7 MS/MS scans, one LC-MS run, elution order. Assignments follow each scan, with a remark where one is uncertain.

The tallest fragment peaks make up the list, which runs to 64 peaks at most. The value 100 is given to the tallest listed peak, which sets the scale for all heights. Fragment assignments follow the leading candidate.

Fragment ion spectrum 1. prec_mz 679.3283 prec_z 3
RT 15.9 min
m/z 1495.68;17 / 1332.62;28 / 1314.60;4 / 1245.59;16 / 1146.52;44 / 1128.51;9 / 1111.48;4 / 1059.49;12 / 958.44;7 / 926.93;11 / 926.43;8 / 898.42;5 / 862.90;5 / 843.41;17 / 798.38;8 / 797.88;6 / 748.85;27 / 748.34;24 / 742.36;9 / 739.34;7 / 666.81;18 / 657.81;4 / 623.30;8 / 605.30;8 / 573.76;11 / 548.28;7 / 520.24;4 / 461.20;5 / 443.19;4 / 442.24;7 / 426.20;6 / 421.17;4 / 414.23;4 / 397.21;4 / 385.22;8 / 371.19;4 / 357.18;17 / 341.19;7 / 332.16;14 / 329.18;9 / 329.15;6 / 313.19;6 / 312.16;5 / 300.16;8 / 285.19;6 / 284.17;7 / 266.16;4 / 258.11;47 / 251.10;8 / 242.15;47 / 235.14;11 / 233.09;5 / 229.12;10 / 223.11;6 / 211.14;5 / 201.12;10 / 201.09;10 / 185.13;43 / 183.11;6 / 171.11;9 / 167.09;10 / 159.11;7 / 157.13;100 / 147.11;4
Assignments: a2+ 157.13, int GAE 258.11, b3+ 242.15, y9+ 1146.52, b2+ 185.13, y11+ 1332.62, y12++ iso1 748.85, y12++ 748.34, y11++ 666.81, int GAEV 357.18, y12+ 1495.68, y6+ 843.41, y10+ 1245.59, y8+ 1059.49, y9++ 573.76, y16++ iso1 926.93, int AE 201.09, int EV-CO 201.12, int EV 229.12, y9-H2O+ 1128.51, y5+ 742.36, int LG 171.11, y16++ 926.43, int YS 251.10, int AEV 300.16, y3+ 385.22, y13++ iso1 798.38, y10++ 623.30, y12-H2O++ 739.34, y7+ 958.44, y4+ 548.28, y2+ 284.17, b4+ 313.19, a4+ 285.19, y13++ 797.88, int YS-CO 223.11, int YS-H2O 233.09, y2-H2O+ 266.16, y1+ 147.11, int LGAE 371.19, y11-H2O+ 1314.60, y11-H2O++ 657.81
Shortlist:
1. ALGAEVYSVSTDTH(cam)YTHK, probability 0.60
2. ALGAEVYSVSTDTHYTH(cam)K, probability 0.10
Same sequence; the site is what is uncertain.
Neutral mass: 2034.963 Da

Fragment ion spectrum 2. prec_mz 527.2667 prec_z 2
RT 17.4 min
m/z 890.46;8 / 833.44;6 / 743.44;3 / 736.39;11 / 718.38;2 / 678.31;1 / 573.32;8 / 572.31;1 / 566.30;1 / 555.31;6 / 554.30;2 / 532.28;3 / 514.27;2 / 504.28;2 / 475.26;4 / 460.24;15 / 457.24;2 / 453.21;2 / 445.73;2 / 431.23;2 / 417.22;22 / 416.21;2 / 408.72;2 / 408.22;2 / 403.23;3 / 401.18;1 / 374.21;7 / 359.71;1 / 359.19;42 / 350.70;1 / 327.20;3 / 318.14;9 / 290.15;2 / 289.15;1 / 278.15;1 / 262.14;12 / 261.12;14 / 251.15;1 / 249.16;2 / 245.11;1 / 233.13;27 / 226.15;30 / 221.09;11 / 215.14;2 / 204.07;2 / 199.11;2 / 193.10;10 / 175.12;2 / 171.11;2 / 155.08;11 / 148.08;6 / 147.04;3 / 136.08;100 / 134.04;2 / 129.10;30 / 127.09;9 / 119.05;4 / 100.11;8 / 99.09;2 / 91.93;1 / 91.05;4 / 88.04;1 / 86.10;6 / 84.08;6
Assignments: imm. Y 136.08, y3+ 359.19, int PK 226.15, int PY-CO 233.13, y7++ 417.22, y4+ 460.24, int PY 261.12, y2+ 262.14, int GP 155.08, b2+ 221.09, y6+ 736.39, a2+ 193.10, b3+ 318.14, int GP-CO 127.09, y8+ 890.46, y5+ 573.32, int PYL 374.21, imm. L/I 86.10, imm. K-NH3 84.08, y5-H2O+ 555.31, y7+ 833.44, int PYLT 475.26, int TPK 327.20, y1+ 134.04, a3+ 290.15, y6-H2O+ 718.38, int TP-CO 171.11, y8++ 445.73, int GPYL 431.23, int TP 199.11, int LT 215.14, y7-H2O++ iso1 408.72, y7-H2O++ 408.22, int PYLTP 572.31, y2-NH3+ 245.11, imm. D 88.04
Shortlist:
1. YGPYLTPKD, probability 0.99
Share of listed intensity explained: 81%; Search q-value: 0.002; Species: Acetivibrio thermocellus; Neutral mass: 1052.519 Da; Specificity: one end was not made by the enzyme

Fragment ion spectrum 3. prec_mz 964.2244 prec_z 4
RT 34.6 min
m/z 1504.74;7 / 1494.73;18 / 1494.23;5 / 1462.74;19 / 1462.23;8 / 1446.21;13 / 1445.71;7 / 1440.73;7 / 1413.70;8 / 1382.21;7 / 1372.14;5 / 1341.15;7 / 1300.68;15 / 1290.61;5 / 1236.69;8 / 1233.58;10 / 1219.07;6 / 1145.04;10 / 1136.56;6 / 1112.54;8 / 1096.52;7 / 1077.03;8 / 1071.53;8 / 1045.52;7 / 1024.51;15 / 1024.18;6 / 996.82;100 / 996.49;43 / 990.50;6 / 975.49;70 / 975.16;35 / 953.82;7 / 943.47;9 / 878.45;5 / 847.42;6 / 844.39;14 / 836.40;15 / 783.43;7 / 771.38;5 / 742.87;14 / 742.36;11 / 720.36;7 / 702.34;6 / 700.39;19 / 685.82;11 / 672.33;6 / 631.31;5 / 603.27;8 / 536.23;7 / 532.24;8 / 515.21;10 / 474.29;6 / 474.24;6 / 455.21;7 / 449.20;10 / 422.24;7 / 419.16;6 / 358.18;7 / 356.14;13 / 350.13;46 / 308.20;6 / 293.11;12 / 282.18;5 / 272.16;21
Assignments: b3+ 350.13, y6+ 700.39, b28-H2O++ 1494.73, b4+ 449.20, y7-CH4SO+ 783.43, b7+ 720.36, b5+ 536.23, y4+ 474.29, b7-H2O+ 702.34, y7+ 847.42, b6-H2O+ 631.31
Shortlist:
1. GYEVSLAFPPLN(deam)YGGHPYHHLGMPGTIVM(ox)PEEVVK selected as M+1, probability 0.50
2. GYEVSLAFPPLNYGGHPYHHLGMPGTIVM(ox)PEEVVK selected as M+2, probability 0.10
The 1 Da shift has two readings: isotope or deamidation.
Neutral mass: 3852.868 Da (M+1 peak)

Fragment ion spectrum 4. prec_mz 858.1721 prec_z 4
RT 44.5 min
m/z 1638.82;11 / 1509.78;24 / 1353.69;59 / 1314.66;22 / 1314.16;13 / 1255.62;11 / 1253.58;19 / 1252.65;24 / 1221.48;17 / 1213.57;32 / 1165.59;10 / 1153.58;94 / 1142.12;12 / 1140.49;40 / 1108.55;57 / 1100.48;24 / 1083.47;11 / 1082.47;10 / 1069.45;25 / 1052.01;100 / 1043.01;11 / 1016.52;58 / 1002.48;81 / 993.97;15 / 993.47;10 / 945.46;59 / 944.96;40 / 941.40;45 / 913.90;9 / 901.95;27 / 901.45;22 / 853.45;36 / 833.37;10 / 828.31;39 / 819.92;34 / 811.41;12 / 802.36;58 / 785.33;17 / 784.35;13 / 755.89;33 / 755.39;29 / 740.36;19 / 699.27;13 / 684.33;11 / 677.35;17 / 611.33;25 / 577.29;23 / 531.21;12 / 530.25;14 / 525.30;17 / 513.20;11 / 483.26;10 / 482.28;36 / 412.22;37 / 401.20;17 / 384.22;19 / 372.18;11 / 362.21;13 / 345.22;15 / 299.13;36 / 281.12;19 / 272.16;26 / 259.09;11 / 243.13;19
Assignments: y18++ 1052.01, y9+ 1153.58, y17++ 1002.48, y11+ 1353.69, y16++ iso1 945.46, b8+ 802.36, y8+ 1016.52, y19++ 1108.55, y16++ 944.96, int PSNI 412.22, y4+ 482.28, y7+ 853.45, int PSN 299.13, y14++ 819.92, y13++ iso1 755.89, b12+ 1213.57, y13++ 755.39, y15++ iso1 901.95, b3+ 272.16, y5+ 611.33, y13+ 1509.78, y10+ 1252.65, b11+ 1100.48, y9++ 577.29, y23++ iso1 1314.66, y15++ 901.45, int PSN-H2O 281.12, y6+ 740.36, int IE 243.13, b8-NH3+ 785.33, y11++ 677.35, b4+ 401.20, int PSNII 525.30, y17-NH3++ 993.97, y3+ 345.22, b5+ 530.25, b8-H2O+ 784.35, y23++ 1314.16, y18-H2O++ 1043.01, y14+ 1638.82, b11-NH3+ 1083.47, int IEE 372.18, int EE 259.09, y17-H2O++ 993.47, b11-H2O+ 1082.47
Shortlist:
1. SAIEESNAPSNIIVDSYEGVTVHYLEEHGIR selected as M+1, probability 0.99
Share of listed intensity explained: 80%; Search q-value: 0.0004; Species: Coprothermobacter proteolyticus; Neutral mass: 3428.659 Da (M+1 peak)

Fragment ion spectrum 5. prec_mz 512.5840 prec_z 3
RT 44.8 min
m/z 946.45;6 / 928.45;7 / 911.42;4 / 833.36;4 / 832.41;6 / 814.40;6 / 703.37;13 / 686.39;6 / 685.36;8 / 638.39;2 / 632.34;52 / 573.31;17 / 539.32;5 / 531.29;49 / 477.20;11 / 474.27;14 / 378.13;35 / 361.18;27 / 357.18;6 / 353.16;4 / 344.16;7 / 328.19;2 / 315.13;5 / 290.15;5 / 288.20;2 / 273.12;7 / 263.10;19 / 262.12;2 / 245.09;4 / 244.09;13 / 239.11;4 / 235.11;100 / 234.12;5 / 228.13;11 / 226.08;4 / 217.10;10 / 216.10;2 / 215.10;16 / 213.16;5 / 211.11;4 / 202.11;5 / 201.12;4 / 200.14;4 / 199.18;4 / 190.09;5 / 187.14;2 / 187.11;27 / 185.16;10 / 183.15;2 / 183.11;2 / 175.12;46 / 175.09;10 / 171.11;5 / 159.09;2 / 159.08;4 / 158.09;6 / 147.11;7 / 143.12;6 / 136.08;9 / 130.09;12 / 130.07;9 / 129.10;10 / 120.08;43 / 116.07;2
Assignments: a2+ 235.11, y6+ 632.34, y5+ 531.29, y1+ 175.12, imm. F 120.08, b3+ 378.13, y3+ 361.18, int DV-CO 187.11, b2+ 263.10, int DV 215.10, y4+ 474.27, y7+ 703.37, int NE 244.09, b4+ 477.20, int LN 228.13, int VL-CO 185.16, y7-H2O+ 685.36, y9-H2O+ 928.45, y2-NH3+ 273.12, y3-NH3+ 344.16, int LNE 357.18, int GL-CO 143.12, y8-H2O+ 814.40, y1-NH3+ 158.09, y9+ 946.45, y8+ 832.41, int GL 171.11, int NEA 315.13, int VL 213.16, y2+ 290.15, b2-H2O+ 245.09, int TG 159.08, b7+ 833.36, int NE-H2O 226.08, int LN-CO 200.14, int DVL 328.19, int NE-CO 216.10
Shortlist:
1. N(deam)FDVLNEATGLADR, probability 0.98
Share of listed intensity explained: 80%; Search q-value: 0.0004; Species: Acetivibrio thermocellus; Neutral mass: 1534.730 Da

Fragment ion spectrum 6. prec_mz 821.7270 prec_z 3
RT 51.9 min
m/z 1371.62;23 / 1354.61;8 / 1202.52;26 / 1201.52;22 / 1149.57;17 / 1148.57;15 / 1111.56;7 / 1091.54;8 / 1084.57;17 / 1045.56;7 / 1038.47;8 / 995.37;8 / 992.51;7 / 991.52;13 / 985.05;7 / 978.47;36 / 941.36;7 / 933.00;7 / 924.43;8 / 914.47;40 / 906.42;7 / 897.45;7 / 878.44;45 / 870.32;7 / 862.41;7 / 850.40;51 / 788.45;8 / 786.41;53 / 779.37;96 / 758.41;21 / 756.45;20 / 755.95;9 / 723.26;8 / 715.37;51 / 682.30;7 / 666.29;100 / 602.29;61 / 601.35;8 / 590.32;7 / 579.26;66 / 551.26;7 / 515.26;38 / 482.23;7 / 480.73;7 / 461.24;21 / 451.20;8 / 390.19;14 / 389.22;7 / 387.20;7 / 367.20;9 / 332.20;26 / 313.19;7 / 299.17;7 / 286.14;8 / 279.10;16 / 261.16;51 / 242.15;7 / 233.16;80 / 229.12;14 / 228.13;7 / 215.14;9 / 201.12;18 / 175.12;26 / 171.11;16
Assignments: y6+ 666.29, y7+ 779.37, a2+ 233.16, y5+ 579.26, y6-CH4SO+ 602.29, y8-CH4SO+ 786.41, b2+ 261.16, y7-CH4SO+ 715.37, y8+ 850.40, y9-CH4SO+ 914.47, y5-CH4SO+ 515.26, y9+ 978.47, y1+ 175.12, b12+ iso1 1202.52, b3+ 332.20, b14+ 1371.62, b12+ 1201.52, int LS 201.12, y11-CH4SO+ 1084.57, y11+ iso1 1149.57, int IG 171.11, int YD 279.10, y11+ 1148.57, y7++ 390.19, int DI 229.12, int DIG 286.14, y3+ 451.20, y9-H2O++ 480.73, int GLQ 299.17, int LQA 313.19, y3-CH4SO+ 387.20, int LQ 242.15, int IAFG 389.22
Shortlist:
1. FIAFGGDGGTYDIGLQALSGAM(ox)ER selected as M+1, probability 0.99
Share of listed intensity explained: 77%; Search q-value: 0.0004; Species: Acetivibrio thermocellus; Neutral mass: 2462.159 Da (M+1 peak)

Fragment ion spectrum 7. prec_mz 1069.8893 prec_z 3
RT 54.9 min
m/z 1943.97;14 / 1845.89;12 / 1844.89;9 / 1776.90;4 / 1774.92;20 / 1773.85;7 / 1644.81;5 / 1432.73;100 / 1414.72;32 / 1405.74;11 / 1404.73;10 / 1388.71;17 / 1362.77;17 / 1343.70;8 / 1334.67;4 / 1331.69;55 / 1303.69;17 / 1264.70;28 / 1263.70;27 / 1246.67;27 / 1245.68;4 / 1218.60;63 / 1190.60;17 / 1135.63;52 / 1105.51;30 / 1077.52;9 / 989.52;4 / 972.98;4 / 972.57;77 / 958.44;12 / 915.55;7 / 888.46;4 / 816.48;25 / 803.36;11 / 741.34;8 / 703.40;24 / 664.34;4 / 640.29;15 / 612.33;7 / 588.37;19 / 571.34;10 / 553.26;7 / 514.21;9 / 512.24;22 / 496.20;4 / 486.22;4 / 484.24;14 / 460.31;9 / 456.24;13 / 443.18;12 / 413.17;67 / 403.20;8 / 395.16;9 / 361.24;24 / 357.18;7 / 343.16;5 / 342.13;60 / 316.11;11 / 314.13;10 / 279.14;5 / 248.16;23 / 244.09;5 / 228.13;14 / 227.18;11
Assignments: b12+ 1432.73, y9+ 972.57, int PDEA 413.17, b10+ 1218.60, int PDE 342.13, b11+ 1331.69, y10+ 1135.63, b12-H2O+ 1414.72, b9+ 1105.51, y11+ iso1 1264.70, y11+ 1263.70, y11-NH3+ 1246.67, y7+ 816.48, y3+ 361.24, y6+ 703.40, y2+ 248.16, int PDEAV 512.24, y16+ 1774.92, y5+ 588.37, y12+ 1362.77, a11+ 1303.69, a10+ 1190.60, int PDEAVQ 640.29, int VQ 228.13, b17+ 1943.97, int VIDQ 456.24, b8+ 958.44, int TPDE 443.18, b16+ iso1 1845.89, int DEA 316.11, b2+ 227.18, a12+ iso1 1405.74, a12+ 1404.73, int TPD 314.13, y5-NH3+ 571.34, y4+ 460.31, a9+ 1077.52, b16+ 1844.89, b15+ 1773.85, y8+ 915.55, int IDQ 357.18, b9++ 553.26, int DQ 244.09, int DQV 343.16, b14+ 1644.81, y11-H2O+ 1245.68
Shortlist:
1. ILQ(deam)DTDRDFILTPDEAVQYGVIDQVITK selected as M+1, probability 0.90
Share of listed intensity explained: 89%; Species: Coprothermobacter proteolyticus; Neutral mass: 3206.646 Da (M+1 peak)

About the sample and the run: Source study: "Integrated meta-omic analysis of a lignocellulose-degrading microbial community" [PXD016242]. Sample conditions: organism: SEM1b microbial consortium (Ruminiclostridium thermocellum, Coprothermobacter proteolyticus, Methanothermobacter thermautotrophicus and others); material: cells from culture; medium: spruce cellulose medium; time: 13 h. Proteins were proteolysed with trypsin. Note that the data were acquired on Q Exactive with HCD fragmentation.